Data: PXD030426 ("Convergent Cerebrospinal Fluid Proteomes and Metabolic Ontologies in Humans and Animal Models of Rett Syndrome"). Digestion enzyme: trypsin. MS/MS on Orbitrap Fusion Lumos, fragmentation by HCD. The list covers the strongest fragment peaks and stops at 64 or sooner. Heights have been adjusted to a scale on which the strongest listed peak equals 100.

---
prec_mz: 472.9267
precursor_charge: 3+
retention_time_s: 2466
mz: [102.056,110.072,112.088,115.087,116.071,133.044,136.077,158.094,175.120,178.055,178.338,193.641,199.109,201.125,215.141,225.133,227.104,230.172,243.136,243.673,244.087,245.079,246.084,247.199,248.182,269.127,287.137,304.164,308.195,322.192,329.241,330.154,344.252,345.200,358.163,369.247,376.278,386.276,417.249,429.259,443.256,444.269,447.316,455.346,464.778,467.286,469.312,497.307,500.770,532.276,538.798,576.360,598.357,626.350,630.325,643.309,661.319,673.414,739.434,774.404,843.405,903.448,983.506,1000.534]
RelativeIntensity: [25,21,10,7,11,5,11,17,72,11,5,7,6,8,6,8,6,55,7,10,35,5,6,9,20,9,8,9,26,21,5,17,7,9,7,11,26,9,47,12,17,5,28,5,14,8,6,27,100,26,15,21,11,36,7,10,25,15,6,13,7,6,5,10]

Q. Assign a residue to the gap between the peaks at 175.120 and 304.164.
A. A difference of 129.044 is observed; it matches glutamate (E), residue mass 129.043.

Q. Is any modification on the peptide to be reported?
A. Yes, it is modified: a TMT 6/10/11-plex tag on the N-terminus.

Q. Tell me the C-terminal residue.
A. Arginine, R.

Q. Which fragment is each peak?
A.
- 102.056: imm(E)
- 112.088: imm(R-NH3)
- 158.094: y1-NH3
- 175.120: y1
- 193.641: b1(2+)
- 215.141: int. EL-CO
- 230.172: cleaved tag
- 243.136: int. EL
- 245.079: int. ED
- 287.137: y2-NH3
- 304.164: y2
- 322.192: b3(2+)
- 358.163: int. LED
- 386.276: b1
- 417.249: y3
- 443.256: b5(2+)
- 497.307: b2-NH3
- 500.770: b6(2+)
- 532.276: y4
- 626.350: b3-NH3
- 643.309: y5-H2O
- 661.319: y5
- 739.434: b4-NH3
- 774.404: y6
- 903.448: y7
- 983.506: b6-NH3
- 1000.534: b6

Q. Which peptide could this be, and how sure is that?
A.
1. [+229.1629]-RQELEDLER (0.99)

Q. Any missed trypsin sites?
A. 1 missed, following R1.